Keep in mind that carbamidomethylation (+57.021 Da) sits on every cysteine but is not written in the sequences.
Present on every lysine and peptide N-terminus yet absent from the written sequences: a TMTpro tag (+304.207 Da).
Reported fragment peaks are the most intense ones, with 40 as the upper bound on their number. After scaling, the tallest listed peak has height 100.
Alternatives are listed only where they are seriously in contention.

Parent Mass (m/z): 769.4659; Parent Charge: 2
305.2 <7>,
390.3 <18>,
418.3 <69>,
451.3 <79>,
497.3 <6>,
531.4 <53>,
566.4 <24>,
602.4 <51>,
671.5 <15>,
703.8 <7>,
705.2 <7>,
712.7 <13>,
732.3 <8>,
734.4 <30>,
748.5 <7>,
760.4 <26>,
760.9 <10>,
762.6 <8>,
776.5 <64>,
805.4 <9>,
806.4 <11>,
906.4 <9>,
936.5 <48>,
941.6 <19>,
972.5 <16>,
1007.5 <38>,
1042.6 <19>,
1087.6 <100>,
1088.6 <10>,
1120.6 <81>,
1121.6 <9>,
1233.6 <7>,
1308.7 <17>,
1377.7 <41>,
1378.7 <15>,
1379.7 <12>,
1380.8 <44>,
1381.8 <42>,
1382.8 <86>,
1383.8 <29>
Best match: ILACPLDK (high, 99%)
Elemental formula: C57[13C]14H122N12[15N]4O18S
Error: -1.5 ppm
Source protein: Protein YcaR in KDO2-Lipid A biosynthesis cluster (KY5_2496, A0A291Q7W3)
Location: 10-17
Protein's organism: Streptomyces formicae
Fragment matches: 1087.6 (b7) | 1120.6 (y7) | 451.3 (y1) | 418.3 (b1) | 776.5 (y4) | 531.4 (b2) | 602.4 (b3) | 936.5 (y5) | 1007.5 (y6) | 734.4 (a4) | 760.4 (parent-18^2+) | 566.4 (y2) | 390.3 (a1) | 972.5 (b6) | 1088.6 (b7 M+1) | 1121.6 (y7 M+1) | 762.6 (b4)

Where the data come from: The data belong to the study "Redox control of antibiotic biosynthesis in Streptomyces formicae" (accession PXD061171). Taxonomy: Streptomyces formicae. The sample: material: whole-cell biomass; medium: SFM agar; time: 5 days growth. The proteins were cleaved with trypsin. MS instrument: Orbitrap Eclipse | fragmentation: CID. Low-resolution MS/MS; allow 0.5 m/z on fragment masses.